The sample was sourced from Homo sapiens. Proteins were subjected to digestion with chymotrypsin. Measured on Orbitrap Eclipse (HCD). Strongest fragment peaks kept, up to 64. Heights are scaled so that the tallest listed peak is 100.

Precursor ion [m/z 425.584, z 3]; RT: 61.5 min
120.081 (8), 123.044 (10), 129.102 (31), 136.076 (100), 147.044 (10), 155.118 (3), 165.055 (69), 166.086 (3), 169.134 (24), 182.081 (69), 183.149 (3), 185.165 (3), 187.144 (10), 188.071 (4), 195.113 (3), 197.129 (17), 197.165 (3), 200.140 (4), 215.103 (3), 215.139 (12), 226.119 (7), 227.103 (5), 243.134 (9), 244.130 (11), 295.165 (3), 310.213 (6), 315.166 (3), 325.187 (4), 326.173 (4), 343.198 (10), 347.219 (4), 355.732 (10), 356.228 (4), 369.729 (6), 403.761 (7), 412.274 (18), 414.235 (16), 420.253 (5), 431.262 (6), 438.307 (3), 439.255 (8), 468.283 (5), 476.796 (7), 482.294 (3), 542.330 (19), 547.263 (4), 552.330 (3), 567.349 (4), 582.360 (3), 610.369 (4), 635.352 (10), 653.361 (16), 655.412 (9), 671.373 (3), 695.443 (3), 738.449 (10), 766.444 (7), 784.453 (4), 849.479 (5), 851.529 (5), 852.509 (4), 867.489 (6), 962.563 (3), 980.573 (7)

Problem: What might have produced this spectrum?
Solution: KDVAKPVIELY
Match probability: 99%
Close rivals: none

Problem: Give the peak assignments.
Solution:
* 136.076 = imm. Y
* 169.134 = int. PV-CO
* 182.081 = y1
* 197.129 = int. PV
* 200.140 = int. AK
* 215.103 = int. DV
* 215.139 = int. IE-CO
* 226.119 = b2-H2O
* 227.103 = b2-NH3
* 243.134 = int. IE
* 244.130 = b2
* 295.165 = y2
* 310.213 = int. PVI
* 325.187 = b3-H2O
* 326.173 = b3-NH3
* 343.198 = b3
* 369.729 = b7^2
* 414.235 = b4
* 431.262 = y7^2
* 438.307 = int. KPVI
* 439.255 = int. PVIE
* 542.330 = b5
* 738.449 = b7
* 851.529 = b8
* 962.563 = b9-H2O
* 980.573 = b9

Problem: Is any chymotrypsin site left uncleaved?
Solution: Cleavage was missed after L10, for a total of 1.

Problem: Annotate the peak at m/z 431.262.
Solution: Peak at m/z 431.262, assigned y7^2: the last 7 residues (KPVIELY), charge 2+.

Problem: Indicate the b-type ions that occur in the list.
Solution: b2, b3, b4, b5, b7, b8 and b9.